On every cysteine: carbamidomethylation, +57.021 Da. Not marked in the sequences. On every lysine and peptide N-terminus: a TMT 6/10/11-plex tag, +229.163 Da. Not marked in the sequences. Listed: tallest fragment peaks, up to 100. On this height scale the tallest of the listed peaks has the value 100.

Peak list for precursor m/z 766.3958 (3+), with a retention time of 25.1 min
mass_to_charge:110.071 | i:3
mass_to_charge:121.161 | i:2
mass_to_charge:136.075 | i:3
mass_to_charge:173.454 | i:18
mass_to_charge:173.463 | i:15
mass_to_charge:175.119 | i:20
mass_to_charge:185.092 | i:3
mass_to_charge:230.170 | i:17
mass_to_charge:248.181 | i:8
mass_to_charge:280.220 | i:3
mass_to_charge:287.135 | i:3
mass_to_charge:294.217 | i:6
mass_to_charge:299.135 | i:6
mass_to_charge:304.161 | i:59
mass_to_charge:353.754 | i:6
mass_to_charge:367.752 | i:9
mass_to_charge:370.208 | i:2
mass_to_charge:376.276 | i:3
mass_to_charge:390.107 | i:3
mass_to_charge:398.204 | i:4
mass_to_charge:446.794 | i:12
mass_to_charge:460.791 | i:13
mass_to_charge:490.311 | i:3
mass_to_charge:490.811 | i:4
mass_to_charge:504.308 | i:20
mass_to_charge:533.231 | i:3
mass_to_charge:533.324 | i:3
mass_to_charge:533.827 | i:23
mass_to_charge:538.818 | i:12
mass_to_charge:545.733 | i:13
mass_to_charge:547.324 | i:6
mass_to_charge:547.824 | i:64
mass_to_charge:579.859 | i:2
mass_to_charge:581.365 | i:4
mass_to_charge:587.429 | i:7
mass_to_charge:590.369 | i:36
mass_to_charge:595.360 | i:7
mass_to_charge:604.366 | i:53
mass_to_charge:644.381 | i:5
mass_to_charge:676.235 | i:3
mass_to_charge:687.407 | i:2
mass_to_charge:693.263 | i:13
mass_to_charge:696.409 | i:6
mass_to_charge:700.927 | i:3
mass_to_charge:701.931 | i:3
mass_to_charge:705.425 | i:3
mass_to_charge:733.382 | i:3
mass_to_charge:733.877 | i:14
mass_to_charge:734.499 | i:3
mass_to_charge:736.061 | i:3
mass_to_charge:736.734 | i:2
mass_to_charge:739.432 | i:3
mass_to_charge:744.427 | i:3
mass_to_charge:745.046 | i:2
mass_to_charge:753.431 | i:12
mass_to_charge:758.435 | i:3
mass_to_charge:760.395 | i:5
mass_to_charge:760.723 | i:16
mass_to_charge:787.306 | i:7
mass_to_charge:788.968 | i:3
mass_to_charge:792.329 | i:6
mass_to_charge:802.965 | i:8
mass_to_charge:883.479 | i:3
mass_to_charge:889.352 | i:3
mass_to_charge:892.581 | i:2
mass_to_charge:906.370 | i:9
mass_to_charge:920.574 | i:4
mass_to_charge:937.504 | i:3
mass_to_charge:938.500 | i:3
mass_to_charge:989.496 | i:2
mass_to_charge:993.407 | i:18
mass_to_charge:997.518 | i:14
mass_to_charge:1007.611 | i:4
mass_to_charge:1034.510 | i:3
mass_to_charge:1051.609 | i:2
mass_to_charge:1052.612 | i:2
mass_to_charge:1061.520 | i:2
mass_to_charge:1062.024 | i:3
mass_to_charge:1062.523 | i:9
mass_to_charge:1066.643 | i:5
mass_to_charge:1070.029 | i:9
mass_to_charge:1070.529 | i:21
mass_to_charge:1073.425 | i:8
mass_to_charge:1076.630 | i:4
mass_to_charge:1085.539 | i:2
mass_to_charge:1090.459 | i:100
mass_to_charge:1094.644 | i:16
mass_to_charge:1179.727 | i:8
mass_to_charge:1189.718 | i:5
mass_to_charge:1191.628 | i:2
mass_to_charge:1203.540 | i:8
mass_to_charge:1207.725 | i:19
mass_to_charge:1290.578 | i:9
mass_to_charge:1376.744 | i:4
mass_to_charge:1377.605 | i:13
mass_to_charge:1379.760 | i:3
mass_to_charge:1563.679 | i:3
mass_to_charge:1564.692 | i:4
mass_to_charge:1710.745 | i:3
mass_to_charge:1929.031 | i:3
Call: KFWSSLPSNVCNDER (prob. 99%)
Modifications: only the fixed ones
Molecular formula: C95[13C]8H159N25[15N]2O30S
Calculated monoisotopic mass: 2296.1676 Da
Precursor error: -0.9 ppm
Share of listed intensity explained: 70%
Bonds covered: 13 of 14
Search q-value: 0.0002
Organism: Homo sapiens
Neutral mass: 2296.166 Da
Order not shown by the fragments: N12-D13
Assignments:
| m/z | ion |
|---|---|
| 1090.459 | y9 |
| 547.824 | b5++ |
| 304.161 | y2 |
| 604.366 | b6++ |
| 504.308 | b4++ |
| 175.119 | y1 |
| 1207.725 | b6 |
| 993.407 | y8 |
| 230.170 | tag ion |
| 760.723 | precursor-NH3+++ |
| 1094.644 | b5 |
| 997.518 | b13++ |
| 545.733 | y9++ |
| 460.791 | b3++ |
| 693.263 | y5 |
| 1377.605 | y12 |
| 538.818 | b5-H2O++ |
| 753.431 | b9++ |
| 906.370 | y7 |
| 1290.578 | y11 |
| 367.752 | b2++ |
| 1179.727 | a6 |
| 802.965 | b10++ |
| 1203.540 | y10 |
| 1073.425 | y9-NH3 |
| 587.429 | b1 |
| 595.360 | b6-H2O++ |
| 294.217 | b1++ |
| 299.135 | PSN internal |
| 696.409 | b8++ |
| 792.329 | y6 |
| 760.395 | precursor-H2O+++ |
| 1189.718 | b6-H2O |
| 644.381 | b7-NH3++ |
| 1066.643 | a5 |
| 920.574 | b3 |
| 1076.630 | b5-H2O |
| 1007.611 | b4 |
| 398.204 | PSNV internal |
| 1564.692 | y13 M+1 |
| 744.427 | b9-H2O++ |
| 1563.679 | y13 |
| 1710.745 | y14 |
| 185.092 | PS internal |
| 533.231 | y4 |
| 676.235 | y5-NH3 |
| 734.499 | b2 |
| 390.107 | CND internal |
| 287.135 | y2-NH3 |
| 889.352 | y7-NH3 |
| 687.407 | b8-H2O++ |
| 892.581 | a3 |

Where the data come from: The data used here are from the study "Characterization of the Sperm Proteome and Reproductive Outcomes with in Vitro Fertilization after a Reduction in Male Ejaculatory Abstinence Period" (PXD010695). Biological source: Homo sapiens. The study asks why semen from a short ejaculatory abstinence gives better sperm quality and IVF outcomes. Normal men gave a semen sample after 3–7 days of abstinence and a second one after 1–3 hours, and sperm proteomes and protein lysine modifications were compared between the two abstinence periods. Sample details: material: sperm from semen; clinical group: normal. Enzyme: trypsin. Instrument: Orbitrap Fusion (fragmentation by HCD).